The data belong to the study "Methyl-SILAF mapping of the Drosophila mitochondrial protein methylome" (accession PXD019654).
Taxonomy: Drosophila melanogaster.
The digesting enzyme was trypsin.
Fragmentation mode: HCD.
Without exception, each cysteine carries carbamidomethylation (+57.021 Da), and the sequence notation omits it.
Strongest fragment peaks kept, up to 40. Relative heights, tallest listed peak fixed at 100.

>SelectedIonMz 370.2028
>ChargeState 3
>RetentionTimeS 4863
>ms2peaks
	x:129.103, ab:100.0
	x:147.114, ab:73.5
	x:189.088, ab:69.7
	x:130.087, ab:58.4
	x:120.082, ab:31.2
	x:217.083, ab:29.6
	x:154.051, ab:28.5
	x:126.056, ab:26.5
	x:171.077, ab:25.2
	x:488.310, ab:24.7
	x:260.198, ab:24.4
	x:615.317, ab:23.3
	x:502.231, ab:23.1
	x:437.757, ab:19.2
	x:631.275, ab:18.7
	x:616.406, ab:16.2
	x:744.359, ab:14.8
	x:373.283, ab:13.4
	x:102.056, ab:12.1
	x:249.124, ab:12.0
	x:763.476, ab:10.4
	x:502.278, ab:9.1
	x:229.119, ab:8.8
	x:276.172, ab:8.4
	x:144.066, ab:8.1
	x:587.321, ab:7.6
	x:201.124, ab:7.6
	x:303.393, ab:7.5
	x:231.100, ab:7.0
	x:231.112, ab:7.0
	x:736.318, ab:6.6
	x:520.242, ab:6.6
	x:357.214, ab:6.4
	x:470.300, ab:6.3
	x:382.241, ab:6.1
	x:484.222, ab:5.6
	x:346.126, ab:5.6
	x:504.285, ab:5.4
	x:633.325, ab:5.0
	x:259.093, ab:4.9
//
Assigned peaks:
mz,ion
147.114,y1 +K
260.198,y2 +I
373.283,y3 +I
488.310,y4 +D
616.406,y5 +K
763.476,y6 +F
382.241,y6^2
217.083,b2 +SE
346.126,b3 +E
736.318,b6 +FKD
129.103,y1-18
130.087,y1-17
470.300,y4-18
437.757,y7-18^2
502.278,y8-18^2
189.088,a2
201.124,DI-28 internal
229.119,DI internal
231.100,EE-28 internal
259.093,EE internal
276.172,FK internal
357.214,KDI internal
504.285,FKDI internal
520.242,EFKD internal
102.056,imm. E
120.082,imm. F
Peptide matches:
1. SEEFKDIIK, firm
Molecular formula: C50H81N11O17; Theoretical neutral mass: 1107.5812 Da; Precursor mass error: +4.8 ppm; Backbone bonds with an ion: 7 of 8; Protein match: fumarate hydratase (Fum1, Q8SXM1); Measured neutral mass: 1107.587 Da; Residues whose order the peaks leave open: S1-E2